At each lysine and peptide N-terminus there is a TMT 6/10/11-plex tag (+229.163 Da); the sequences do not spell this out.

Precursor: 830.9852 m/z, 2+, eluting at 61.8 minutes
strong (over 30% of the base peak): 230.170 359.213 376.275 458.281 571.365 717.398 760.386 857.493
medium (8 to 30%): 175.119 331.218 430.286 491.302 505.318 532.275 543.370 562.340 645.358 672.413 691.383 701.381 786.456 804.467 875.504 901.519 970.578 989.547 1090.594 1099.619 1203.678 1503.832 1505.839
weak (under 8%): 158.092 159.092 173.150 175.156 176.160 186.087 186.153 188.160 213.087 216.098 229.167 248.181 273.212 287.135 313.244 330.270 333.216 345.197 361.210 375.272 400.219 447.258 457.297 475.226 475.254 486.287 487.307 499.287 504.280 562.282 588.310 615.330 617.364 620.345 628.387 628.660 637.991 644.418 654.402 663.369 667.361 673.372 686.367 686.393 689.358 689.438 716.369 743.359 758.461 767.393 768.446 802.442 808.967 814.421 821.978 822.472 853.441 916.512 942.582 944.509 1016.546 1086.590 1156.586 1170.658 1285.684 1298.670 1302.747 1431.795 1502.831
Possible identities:
1. EVITNAIEADK (0.90)
PTMs: only the fixed ones; Chemical formula: C67[13C]8H127N15[15N]2O24; Precursor mass error: +6.6 ppm; Explained intensity: 66%; Cleavages seen: 10 of 10; Species: Drosophila melanogaster; Measured neutral mass: 1659.956 Da; Residues the ladder does not order: none
Ions assigned: tag ion (230.170), y1+ (376.275), b1+ (359.213), b2+ (458.281), b3+ (571.365), b6+ (857.493), b5+ (786.456), y3+ (562.340), y4+ (691.383), a1+ (331.218), a2+ (430.286), y8+ (1090.594), b4+ (672.413), y5+ (804.467), b7+ (970.578), y2+ (491.302), y7+ (989.547), b8+ (1099.619), y6+ (875.504), y9+ (1203.678), a3+ (543.370), b10+ (1285.684), p-NH3++ (822.472), y10+ (1302.747), internal-TNA (287.135), b5-H2O+ (768.446), b4-H2O+ (654.402), y4-H2O+ (673.372), internal-ITNA (400.219), a5+ (758.461), p-H2O++ (821.978), b9+ (1170.658), a7+ (942.582), internal-TN (216.098), a4+ (644.418), internal-NA-CO (158.092), internal-NA (186.087)

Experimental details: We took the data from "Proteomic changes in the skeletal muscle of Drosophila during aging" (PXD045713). Material from Drosophila melanogaster was analysed. Sample details: run type: fraction series; strain: w1118; material: thorax (skeletal muscle), male; mixed conditions: age 1 week and 8 weeks; fraction: 11. The peptides come from proteins digested with trypsin. Spectra from Orbitrap Fusion, fragmentation method HCD.